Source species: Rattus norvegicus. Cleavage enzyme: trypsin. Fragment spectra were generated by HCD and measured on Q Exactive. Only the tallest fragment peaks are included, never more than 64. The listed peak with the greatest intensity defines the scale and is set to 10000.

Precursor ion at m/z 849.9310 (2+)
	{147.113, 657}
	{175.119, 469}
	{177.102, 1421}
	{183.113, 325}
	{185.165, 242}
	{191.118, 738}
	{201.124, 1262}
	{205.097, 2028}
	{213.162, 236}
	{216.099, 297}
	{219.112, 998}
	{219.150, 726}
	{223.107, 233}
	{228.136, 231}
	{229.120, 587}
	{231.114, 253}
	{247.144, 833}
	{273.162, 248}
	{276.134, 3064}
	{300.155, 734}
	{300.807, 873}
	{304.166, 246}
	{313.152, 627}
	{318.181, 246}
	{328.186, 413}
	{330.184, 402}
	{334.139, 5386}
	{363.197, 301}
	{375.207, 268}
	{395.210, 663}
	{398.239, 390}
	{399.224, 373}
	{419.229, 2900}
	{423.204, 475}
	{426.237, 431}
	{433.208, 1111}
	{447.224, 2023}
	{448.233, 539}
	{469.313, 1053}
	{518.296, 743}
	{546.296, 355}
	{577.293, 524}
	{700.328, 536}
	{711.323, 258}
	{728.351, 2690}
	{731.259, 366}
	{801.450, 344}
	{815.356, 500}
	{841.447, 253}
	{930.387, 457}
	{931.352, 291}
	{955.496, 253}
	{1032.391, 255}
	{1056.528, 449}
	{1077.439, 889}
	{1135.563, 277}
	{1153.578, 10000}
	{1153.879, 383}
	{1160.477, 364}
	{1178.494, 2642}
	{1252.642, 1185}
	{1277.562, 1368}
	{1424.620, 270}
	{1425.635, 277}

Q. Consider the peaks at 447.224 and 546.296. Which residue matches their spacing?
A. Observed 99.072, residue mass 99.068, matched to valine (V).

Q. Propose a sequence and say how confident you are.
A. FADIVPTNIPHMTSR
Est. probability: 0.90

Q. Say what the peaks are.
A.
ion	m/z
y1	175.119
IV-28 internal	185.165
a2	191.118
DI-28 internal	201.124
IV internal	213.162
TN internal	216.099
b2	219.112
NI internal	228.136
DI internal	229.120
ADI internal	300.155
PTN internal	313.152
DIV internal	328.186
b3	334.139
y3	363.197
ADIV internal	399.224
a4	419.229
PTNI internal	426.237
b4	447.224
a5	518.296
b5	546.296
y10^2	577.293
y6-17	711.323
y6	728.351
y9	1056.528
y10-18	1135.563
y10	1153.578
y11	1252.642
Probably co-isolated: GFAFVTFDDHDSVDK, 2+, precursor 850.39. Ions: y1 147.113, b2 205.097, b3 276.134, b4 423.204, y6 700.328, y7 815.356, y10 1178.494, y11 1277.562